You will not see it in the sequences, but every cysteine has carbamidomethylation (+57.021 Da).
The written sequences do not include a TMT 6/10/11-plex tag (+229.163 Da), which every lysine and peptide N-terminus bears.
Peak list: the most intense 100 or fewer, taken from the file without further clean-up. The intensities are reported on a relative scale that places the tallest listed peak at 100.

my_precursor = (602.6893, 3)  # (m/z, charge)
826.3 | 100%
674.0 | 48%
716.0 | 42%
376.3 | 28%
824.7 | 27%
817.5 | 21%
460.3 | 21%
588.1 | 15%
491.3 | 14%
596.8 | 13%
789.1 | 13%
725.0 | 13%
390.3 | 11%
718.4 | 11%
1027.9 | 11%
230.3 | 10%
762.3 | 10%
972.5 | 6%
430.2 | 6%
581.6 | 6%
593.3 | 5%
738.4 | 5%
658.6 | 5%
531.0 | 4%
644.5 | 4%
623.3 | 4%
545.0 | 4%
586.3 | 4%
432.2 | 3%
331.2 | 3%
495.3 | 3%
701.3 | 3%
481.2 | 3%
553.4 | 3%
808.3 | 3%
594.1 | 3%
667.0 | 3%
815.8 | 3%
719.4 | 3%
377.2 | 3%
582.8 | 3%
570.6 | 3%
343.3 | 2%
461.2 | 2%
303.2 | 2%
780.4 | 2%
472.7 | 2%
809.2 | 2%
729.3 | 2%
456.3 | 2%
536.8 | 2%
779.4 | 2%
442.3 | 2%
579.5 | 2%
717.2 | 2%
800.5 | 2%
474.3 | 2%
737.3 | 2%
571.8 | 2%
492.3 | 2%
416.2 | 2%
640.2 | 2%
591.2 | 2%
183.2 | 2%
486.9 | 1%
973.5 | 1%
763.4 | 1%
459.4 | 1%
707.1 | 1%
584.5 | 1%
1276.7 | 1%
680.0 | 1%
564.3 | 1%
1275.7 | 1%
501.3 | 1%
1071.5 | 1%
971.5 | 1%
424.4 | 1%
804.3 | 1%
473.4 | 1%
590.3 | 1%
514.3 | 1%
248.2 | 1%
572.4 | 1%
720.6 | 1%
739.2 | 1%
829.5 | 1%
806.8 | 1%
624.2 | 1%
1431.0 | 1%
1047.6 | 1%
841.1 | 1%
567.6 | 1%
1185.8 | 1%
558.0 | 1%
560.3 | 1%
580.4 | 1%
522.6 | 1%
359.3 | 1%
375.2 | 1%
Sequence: TEYRPIVNIDK
Conf.: very high
Theoretical neutral mass: 1805.0453 Da
Precursor error: +0.4 ppm
Backbone bonds with an ion: 8 of 10
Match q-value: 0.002
Protein: Large ribosomal subunit protein uL15 (PAPYR_1399, A0ABQ8UV06)
Taxon: Paratrimastix pyriformis
Residues the ladder does not order: P5-I6, N8-I9
Peak identities: 674.0 [y9++]; 716.0 [b10++]; 376.3 [y1]; 817.5 [y5]; 460.3 [b2]; 491.3 [y2]; 596.8 [prec-H2O+++]; 390.3 [b4++]; 718.4 [y4]; 762.3 [b4-NH3]; 972.5 [b6-NH3]; 738.4 [y10++]; 658.6 [b9++]; 623.3 [b3]; 545.0 [b7++]; 586.3 [y3-H2O]; 432.2 [a2]; 331.2 [b1]; 495.3 [b6++]; 701.3 [y4-NH3]; 719.4 [y4 M+1]; 377.2 [y1 M+1]; 461.2 [b2 M+1]; 303.2 [a1]; 492.3 [y2 M+1]; 973.5 [b6-NH3 M+1]; 763.4 [b4-NH3 M+1]; 624.2 [b3 M+1]

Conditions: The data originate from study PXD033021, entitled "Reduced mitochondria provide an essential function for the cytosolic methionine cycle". Species: Paratrimastix pyriformis. Protein digestion was performed with trypsin. Run on Orbitrap Fusion, fragmented with CID. MS2 resolution: low (0.5 m/z tolerance).